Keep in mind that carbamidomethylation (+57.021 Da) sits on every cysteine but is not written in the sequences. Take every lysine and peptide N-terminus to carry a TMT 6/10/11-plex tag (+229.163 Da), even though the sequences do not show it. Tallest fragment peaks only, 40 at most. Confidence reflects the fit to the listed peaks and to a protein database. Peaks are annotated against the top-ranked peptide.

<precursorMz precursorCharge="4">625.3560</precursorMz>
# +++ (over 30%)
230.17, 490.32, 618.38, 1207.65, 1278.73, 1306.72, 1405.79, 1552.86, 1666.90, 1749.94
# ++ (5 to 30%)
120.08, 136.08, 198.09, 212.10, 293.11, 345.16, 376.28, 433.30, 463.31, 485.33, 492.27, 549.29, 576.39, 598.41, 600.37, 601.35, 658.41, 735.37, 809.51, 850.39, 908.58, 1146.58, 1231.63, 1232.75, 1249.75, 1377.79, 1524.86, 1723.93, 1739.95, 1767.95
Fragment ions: 376.28 y1 +K, 433.30 y2 +G, 490.32 y3 +G, 618.38 y4 +Q, 492.27 b2 +FD, 549.29 b3 +G, 735.37 b4 +W, 850.39 b5 +D, 1207.65 b6 +K, 1306.72 b7 +V, 1405.79 b8 +V, 1552.86 b9 +F, 1666.90 b10 +N, 1767.95 b11 +T, 600.37 y4-H2O, 601.35 y4-NH3, 1749.94 b11-H2O, 1278.73 a7, 1377.79 a8, 1524.86 a9, 1739.95 a11, 120.08 imm F, 230.17 tag ion
Top hit: FDGWDKVVFNTLQGGK 99%
Elemental formula: C108[13C]12H183N24[15N]3O30; Explained intensity: 78%; Bond coverage: 14 of 15; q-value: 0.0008; Protein's organism: Homo sapiens; Order taken from the database: F1-D2

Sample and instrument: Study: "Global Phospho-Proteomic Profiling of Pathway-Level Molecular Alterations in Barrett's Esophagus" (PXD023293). The sample was taken from Homo sapiens. Sample conditions: material: esophageal biopsy; multiplexed: Barrett's esophagus, paired adjacent normal and non-Barrett's control biopsies. Cleavage enzyme: trypsin. MS/MS acquired on Q Exactive HF-X. Multiply charged fragments may be listed at their singly charged m/z, since the data were charge-deconvoluted.